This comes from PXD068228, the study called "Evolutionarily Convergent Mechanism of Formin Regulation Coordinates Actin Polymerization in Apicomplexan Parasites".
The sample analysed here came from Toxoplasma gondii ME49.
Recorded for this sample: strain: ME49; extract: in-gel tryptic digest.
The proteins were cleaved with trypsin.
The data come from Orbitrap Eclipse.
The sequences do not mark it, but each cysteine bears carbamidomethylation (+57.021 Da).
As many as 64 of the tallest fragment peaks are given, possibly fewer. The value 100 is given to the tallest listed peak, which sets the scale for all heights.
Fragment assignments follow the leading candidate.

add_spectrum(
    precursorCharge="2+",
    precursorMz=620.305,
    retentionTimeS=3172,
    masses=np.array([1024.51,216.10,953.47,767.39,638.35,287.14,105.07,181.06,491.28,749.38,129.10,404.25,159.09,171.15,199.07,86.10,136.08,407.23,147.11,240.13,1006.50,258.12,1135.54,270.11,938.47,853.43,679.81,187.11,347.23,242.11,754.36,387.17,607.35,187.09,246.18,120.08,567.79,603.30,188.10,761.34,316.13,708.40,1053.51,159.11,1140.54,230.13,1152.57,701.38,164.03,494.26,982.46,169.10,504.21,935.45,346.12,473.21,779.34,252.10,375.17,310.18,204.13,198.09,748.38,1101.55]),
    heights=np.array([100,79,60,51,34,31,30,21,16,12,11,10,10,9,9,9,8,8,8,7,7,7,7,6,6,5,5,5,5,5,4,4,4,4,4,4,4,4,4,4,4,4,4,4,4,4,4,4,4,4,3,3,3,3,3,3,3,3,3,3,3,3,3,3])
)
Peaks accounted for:
| m/z | ion |
|---|---|
| 147.11 | y1 +K |
| 246.18 | y2 +V |
| 347.23 | y3 +T |
| 404.25 | y4 +G |
| 491.28 | y5 +S |
| 638.35 | y6 +F |
| 767.39 | y7 +E |
| 953.47 | y8 +W |
| 1024.51 | y9 +A |
| 1152.57 | y10 +Q |
| 216.10 | b2 +SQ |
| 287.14 | b3 +A |
| 473.21 | b4 +W |
| 129.10 | y1-18 |
| 749.38 | y7-18 |
| 935.45 | y8-18 |
| 1006.50 | y9-18 |
| 1135.54 | y10-17 |
| 198.09 | b2-18 |
| 199.07 | b2-17 |
| 270.11 | b3-17 |
| 188.10 | a2 |
| 230.13 | AW-28 internal |
| 258.12 | AW internal |
| 316.13 | WE internal |
| 120.08 | F immonium |
| 159.09 | W immonium |
Rank 1: SQAWEFSGTVK
Posterior probability: 99%
Theoretical neutral mass: 1238.5932 Da
Taxon: Toxoplasma gondii